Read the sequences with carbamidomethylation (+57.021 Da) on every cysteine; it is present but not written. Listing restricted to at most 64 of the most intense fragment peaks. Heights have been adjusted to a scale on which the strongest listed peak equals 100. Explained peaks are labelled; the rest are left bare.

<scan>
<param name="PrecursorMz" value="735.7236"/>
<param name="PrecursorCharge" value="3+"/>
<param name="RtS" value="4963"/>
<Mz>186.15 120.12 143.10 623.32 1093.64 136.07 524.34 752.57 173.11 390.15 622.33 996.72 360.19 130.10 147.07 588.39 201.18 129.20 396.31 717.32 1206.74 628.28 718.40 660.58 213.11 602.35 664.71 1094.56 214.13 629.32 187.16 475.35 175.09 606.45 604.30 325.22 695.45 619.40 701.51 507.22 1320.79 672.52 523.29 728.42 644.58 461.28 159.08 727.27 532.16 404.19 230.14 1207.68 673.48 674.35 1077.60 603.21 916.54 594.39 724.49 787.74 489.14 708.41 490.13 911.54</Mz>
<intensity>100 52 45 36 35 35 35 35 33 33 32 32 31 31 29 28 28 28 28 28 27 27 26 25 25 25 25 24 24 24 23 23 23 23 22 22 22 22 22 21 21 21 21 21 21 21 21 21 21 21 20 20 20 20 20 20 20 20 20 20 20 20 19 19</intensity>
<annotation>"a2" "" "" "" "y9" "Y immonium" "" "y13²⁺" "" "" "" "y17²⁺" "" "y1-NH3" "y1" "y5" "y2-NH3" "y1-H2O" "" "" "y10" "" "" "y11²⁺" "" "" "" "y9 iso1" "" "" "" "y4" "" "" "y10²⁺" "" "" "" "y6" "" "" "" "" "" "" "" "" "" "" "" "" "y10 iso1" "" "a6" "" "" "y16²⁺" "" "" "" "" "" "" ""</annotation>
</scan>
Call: NVCNDVLALLDNYLIKEAK [99%]
PTMs: only the fixed ones | Calculated monoisotopic mass: 2204.1511 Da | Backbone bonds with an ion: 10 of 18 | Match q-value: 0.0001

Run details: Species: Exaiptasia diaphana. Experimental condition: material: host tissue fraction (symbionts removed). Digestion was done with trypsin. Measured on Orbitrap Fusion Lumos (HCD). Fragment tolerance: 0.5 m/z.